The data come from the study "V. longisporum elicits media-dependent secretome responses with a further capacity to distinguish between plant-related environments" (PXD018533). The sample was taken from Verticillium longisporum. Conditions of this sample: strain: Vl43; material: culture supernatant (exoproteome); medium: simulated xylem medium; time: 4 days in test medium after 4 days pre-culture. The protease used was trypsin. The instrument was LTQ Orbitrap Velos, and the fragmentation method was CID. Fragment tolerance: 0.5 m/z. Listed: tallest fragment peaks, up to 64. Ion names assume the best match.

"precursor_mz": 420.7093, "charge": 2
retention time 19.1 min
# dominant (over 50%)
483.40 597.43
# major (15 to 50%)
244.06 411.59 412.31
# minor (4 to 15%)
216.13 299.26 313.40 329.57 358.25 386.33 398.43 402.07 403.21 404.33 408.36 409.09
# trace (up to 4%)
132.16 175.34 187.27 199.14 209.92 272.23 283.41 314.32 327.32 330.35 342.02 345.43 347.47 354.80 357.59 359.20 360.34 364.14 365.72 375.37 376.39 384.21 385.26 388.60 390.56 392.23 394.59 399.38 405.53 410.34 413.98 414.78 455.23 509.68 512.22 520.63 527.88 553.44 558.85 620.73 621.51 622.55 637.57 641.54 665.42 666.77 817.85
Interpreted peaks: 175.34 (y1); 216.13 (a2); 244.06 (b2); 299.26 (y6²⁺); 358.25 (b3); 359.20 (b3 isotope); 386.33 (y4); 392.23 (y7²⁺); 411.59 (parent-H2O²⁺); 483.40 (y5); 597.43 (y6)
Likeliest peptide: GWNPGGPR
Est. probability: 0.99
PTMs: none; Formula: C37H53N13O10; Calculated monoisotopic mass: 839.4038 Da; Precursor mass error: +0.3 ppm; Bonds covered: 5 of 7; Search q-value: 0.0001; Stretches of unproven order: G5-P7